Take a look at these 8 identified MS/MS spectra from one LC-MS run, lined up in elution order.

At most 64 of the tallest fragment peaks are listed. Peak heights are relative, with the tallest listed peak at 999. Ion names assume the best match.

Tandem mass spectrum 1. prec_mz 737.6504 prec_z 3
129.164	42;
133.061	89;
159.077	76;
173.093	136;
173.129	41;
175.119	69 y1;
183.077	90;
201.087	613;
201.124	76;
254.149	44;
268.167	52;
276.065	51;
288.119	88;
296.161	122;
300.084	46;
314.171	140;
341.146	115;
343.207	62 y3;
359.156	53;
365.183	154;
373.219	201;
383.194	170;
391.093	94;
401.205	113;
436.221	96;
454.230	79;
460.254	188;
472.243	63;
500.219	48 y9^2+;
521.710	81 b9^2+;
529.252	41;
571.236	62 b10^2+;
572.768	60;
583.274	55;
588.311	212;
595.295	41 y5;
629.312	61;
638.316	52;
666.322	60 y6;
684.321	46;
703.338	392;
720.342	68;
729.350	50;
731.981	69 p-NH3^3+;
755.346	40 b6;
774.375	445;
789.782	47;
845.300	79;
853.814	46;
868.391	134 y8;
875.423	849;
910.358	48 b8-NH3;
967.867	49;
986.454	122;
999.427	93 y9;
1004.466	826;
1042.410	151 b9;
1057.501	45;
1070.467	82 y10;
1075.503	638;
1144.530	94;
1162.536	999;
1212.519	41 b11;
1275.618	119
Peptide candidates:
1) QRPEEDDGDVAMSDAHDAPR (prob. 0.90)
Chemical formula: C87H135N29O37S; Intensity explained: 11%; Cleavages seen: 9 of 19; Organism: Gallus gallus
Probably co-isolated: EALSAETADQSPTR (2+, m/z 738.35): b2 (201.09); b3 (314.17); y3 (373.22); b4 (401.21); y4 (460.25); b5 (472.24); y5 (588.31); y6 (703.34); y7 (774.38); y8 (875.42); y9 (1004.47); y10 (1075.50); y11 (1162.54); y12 (1275.62)

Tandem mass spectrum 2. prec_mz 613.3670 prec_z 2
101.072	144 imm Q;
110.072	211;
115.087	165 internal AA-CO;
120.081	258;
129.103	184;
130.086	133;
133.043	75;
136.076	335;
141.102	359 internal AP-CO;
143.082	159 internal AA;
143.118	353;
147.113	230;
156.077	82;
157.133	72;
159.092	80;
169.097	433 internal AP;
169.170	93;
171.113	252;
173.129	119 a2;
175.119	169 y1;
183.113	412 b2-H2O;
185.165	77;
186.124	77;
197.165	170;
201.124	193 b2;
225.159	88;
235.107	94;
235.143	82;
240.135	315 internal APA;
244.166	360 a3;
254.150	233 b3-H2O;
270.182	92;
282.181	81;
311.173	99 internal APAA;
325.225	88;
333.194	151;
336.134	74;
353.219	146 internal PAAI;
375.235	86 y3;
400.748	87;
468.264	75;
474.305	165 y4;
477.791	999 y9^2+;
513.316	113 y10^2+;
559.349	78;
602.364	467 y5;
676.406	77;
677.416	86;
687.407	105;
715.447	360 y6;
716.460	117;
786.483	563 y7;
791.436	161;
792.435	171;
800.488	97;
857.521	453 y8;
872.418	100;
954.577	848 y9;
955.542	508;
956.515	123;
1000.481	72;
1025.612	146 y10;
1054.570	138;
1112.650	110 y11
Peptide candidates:
1) LSAPAAIQVTVR (prob. 0.99)
Chemical formula: C54H96N16O16; Intensity explained: 58%; Cleavages seen: 10 of 11; Organism: Gallus gallus

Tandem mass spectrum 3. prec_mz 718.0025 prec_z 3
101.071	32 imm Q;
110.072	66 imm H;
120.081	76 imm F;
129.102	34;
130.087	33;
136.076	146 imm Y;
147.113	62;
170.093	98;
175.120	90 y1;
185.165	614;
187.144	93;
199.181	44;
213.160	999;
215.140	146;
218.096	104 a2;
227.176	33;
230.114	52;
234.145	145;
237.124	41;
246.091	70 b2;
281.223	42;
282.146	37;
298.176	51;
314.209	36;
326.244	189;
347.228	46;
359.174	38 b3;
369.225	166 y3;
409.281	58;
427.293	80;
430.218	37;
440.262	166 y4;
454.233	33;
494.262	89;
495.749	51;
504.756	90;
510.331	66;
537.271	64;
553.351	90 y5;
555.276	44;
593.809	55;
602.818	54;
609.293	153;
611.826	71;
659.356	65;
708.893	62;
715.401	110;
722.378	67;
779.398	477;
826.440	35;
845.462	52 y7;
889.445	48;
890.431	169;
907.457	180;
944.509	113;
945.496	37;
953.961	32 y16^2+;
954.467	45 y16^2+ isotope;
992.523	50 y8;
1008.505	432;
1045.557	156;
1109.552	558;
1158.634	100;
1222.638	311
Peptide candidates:
1) NMLSTHNQSM(ox)FEYLAPPR (prob. 0.90)
Chemical formula: C93H142N26O29S2; Intensity explained: 16%; Cleavages seen: 8 of 17; Organism: Gallus gallus

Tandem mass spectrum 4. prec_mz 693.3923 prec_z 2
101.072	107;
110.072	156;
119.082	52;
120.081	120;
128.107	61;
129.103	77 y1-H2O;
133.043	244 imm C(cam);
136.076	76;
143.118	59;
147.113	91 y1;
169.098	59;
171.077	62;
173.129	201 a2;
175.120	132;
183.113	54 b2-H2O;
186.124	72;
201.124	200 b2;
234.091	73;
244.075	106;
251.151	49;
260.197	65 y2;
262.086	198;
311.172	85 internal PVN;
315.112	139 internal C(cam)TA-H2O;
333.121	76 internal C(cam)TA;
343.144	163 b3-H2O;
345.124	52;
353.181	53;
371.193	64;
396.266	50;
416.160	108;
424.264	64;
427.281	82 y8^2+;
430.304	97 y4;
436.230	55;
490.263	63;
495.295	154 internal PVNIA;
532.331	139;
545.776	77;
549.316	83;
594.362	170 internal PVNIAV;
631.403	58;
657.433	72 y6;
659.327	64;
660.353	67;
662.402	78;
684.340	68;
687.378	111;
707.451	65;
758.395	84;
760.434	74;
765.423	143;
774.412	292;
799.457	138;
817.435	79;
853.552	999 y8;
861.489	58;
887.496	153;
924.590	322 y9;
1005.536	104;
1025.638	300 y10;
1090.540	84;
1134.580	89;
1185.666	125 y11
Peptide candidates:
1) VTC(cam)TAPVNIAVIK (prob. 0.99)
Chemical formula: C61H108N16O18S; Intensity explained: 48%; Cleavages seen: 8 of 12

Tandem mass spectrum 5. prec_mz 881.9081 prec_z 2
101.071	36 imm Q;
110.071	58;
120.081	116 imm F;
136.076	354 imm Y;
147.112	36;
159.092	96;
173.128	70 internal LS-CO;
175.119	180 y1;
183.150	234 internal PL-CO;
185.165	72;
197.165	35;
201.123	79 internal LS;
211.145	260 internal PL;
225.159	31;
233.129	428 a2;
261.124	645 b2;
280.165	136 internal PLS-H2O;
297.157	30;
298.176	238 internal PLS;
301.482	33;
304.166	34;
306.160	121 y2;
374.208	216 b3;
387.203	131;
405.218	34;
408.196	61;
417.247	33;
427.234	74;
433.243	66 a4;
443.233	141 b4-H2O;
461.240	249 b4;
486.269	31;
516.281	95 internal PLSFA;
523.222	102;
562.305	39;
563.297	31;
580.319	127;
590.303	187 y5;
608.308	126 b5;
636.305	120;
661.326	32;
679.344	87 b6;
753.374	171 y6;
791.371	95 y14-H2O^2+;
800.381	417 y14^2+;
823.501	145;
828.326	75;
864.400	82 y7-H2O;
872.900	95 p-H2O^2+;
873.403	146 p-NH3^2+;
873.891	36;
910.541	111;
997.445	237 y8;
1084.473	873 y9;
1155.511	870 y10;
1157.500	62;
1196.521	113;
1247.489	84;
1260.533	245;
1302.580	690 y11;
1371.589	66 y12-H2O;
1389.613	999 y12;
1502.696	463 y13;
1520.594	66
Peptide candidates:
1) YPLSFASDEYQGVMR (prob. 0.99)
Chemical formula: C79H115N19O25S; Intensity explained: 81%; Cleavages seen: 11 of 14; Organism: Gallus gallus

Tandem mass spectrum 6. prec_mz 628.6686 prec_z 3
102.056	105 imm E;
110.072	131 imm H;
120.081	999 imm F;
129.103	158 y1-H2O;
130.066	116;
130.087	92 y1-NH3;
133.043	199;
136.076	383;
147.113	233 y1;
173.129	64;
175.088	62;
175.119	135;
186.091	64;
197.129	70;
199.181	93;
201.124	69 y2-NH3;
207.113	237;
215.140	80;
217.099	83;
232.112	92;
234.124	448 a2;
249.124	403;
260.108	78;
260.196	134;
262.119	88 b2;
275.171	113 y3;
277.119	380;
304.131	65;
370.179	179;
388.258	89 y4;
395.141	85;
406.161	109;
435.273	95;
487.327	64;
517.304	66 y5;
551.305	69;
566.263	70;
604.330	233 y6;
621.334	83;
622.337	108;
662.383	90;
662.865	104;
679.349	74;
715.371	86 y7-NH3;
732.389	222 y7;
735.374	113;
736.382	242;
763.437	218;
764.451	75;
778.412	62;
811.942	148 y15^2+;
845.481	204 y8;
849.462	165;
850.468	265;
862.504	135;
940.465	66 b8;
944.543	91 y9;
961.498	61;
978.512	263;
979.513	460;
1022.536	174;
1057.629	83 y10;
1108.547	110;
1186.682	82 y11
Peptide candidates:
1) NFAEVHELVLQSELGAK (prob. 0.99)
Chemical formula: C84H134N22O27; Intensity explained: 38%; Cleavages seen: 11 of 16; Organism: Gallus gallus

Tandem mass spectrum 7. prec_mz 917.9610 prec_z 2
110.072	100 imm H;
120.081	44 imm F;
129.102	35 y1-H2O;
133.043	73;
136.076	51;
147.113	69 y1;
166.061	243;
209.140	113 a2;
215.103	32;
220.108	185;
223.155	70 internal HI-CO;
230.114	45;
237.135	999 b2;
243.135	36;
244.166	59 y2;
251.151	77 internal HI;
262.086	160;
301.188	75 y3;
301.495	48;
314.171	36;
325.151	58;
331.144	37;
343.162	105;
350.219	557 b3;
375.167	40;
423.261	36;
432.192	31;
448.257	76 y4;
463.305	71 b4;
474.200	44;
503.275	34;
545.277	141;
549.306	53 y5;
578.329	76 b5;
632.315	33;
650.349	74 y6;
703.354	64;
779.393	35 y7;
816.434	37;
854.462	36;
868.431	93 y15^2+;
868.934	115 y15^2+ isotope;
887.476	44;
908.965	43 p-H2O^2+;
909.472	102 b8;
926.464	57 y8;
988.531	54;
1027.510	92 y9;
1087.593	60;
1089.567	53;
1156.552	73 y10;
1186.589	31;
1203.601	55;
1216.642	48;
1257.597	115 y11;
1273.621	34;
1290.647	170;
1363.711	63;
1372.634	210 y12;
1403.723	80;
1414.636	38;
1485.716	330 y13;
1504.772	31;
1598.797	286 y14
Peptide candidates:
1) VHILDTETFETTFGPK (prob. 0.99)
Chemical formula: C84H127N19O27; Intensity explained: 63%; Cleavages seen: 15 of 15

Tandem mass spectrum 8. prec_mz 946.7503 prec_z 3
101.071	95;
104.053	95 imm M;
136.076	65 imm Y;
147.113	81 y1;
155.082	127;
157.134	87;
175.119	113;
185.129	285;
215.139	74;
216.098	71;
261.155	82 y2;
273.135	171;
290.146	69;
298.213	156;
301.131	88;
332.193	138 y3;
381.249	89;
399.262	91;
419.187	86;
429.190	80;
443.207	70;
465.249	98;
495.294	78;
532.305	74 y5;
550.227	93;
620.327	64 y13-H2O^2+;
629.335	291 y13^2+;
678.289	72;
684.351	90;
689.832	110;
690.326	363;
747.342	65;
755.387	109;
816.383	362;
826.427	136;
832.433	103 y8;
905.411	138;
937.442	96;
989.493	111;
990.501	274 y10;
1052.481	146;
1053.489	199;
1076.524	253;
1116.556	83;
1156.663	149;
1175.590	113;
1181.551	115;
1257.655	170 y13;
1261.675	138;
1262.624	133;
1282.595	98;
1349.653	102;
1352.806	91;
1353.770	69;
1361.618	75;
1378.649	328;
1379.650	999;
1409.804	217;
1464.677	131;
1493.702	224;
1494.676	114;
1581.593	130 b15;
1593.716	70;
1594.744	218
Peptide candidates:
1) YPSFTSSGSC(cam)SSMSDPGLGTGGWSIANK (prob. 0.90)
Chemical formula: C120H180N32O44S2; Intensity explained: 17%; Cleavages seen: 7 of 27; Organism: Gallus gallus
Probably co-isolated: ALITNPTQFNLQMEDR (2+, m/z 945.98): y1 (175.12); b2 (185.13); y2 (290.15); b3 (298.21); b4 (399.26); y3 (419.19); y4 (550.23); y5 (678.29); y7 (905.41); y8 (1052.48); y11 (1378.65)

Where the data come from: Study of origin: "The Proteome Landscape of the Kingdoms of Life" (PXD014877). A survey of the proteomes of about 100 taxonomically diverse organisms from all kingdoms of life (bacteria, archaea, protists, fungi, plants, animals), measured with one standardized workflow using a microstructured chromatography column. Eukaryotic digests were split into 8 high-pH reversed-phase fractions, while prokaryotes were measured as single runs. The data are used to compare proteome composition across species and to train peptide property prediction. Conditions of this sample: organism: Gallus gallus; fraction: high-pH fraction 7. The proteins were cleaved with trypsin. Acquired on Q Exactive with HCD.